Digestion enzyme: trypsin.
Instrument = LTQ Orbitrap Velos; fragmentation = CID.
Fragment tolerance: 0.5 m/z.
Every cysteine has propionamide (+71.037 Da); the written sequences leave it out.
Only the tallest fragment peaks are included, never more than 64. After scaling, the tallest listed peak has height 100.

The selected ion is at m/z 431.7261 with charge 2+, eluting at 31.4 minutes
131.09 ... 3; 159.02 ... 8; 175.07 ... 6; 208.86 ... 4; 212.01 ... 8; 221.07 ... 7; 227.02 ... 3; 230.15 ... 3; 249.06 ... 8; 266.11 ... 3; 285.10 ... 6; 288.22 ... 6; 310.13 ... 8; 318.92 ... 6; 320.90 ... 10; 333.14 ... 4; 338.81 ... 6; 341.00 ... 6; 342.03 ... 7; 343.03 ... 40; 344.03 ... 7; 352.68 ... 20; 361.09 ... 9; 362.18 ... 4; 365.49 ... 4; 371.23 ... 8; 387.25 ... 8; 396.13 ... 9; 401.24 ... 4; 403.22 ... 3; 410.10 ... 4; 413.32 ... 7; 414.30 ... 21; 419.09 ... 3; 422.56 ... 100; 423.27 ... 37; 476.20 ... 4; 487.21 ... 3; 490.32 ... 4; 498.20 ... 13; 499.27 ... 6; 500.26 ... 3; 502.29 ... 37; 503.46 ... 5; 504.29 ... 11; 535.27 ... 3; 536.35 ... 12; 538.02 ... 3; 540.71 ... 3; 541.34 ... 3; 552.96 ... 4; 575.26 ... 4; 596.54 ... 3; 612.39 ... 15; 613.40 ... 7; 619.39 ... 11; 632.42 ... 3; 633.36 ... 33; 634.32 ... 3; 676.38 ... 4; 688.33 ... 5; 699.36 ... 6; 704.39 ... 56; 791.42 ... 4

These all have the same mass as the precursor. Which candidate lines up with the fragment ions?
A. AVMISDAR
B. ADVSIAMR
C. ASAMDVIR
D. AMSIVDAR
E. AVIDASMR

C; ASAMDVIR.

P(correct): 0.99
Fragment matches: y1 175.07; y2 288.22; y3 387.25; y4 502.29; y5 633.36; y6 704.39; y6++ 352.68; y7 791.42; y7++ 396.13; b2 159.02; b3 230.15; b4 361.09; b5 476.20; b6 575.26; b7 688.33; b3-H2O 212.01; a2 131.09; a4 333.14; parent-H2O++ 422.56; y4 isotope 503.46; y5 isotope 634.32